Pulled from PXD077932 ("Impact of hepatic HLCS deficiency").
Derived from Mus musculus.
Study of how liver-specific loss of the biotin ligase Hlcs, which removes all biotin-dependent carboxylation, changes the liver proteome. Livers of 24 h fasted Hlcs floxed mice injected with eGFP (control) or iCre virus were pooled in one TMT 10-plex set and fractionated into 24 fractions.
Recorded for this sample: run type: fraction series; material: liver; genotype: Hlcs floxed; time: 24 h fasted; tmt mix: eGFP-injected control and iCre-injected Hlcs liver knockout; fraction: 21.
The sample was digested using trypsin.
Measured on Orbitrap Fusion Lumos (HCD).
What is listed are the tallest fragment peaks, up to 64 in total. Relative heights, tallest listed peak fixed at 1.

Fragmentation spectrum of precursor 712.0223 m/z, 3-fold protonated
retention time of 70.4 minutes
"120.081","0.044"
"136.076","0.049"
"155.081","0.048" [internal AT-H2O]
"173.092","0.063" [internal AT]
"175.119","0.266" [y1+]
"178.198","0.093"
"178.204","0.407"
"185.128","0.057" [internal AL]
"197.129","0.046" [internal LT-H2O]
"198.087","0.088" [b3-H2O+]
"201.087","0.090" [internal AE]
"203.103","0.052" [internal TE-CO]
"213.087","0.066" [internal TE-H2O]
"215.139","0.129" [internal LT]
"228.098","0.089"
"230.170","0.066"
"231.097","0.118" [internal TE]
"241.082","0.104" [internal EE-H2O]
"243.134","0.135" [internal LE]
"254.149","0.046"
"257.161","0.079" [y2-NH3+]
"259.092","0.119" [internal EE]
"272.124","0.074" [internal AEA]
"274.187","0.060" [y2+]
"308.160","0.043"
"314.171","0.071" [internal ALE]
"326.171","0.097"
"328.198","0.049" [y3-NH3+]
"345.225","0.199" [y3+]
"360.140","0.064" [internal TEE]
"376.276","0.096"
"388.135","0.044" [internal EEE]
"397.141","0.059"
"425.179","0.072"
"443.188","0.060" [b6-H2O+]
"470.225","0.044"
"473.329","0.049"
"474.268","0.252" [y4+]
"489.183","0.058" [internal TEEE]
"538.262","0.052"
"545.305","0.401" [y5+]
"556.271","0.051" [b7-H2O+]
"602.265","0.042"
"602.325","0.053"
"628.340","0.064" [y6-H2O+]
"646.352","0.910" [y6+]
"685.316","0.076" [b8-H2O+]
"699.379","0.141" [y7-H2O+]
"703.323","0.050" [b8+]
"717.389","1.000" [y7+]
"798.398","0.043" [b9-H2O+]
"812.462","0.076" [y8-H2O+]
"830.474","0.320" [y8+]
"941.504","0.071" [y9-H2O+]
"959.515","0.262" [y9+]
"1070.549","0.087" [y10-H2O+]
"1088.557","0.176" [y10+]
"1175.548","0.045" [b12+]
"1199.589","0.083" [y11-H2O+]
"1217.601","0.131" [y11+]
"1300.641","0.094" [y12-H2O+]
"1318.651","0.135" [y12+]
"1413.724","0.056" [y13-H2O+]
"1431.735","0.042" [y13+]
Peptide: GSASSALELTEEELATAEAVR 0.99
Elemental formula: C88H148N24O37 | Calculated mass: 2133.0437 Da | Precursor mass error: +0.6 ppm | Species: Mus musculus | Residues whose order the peaks leave open: G1-E8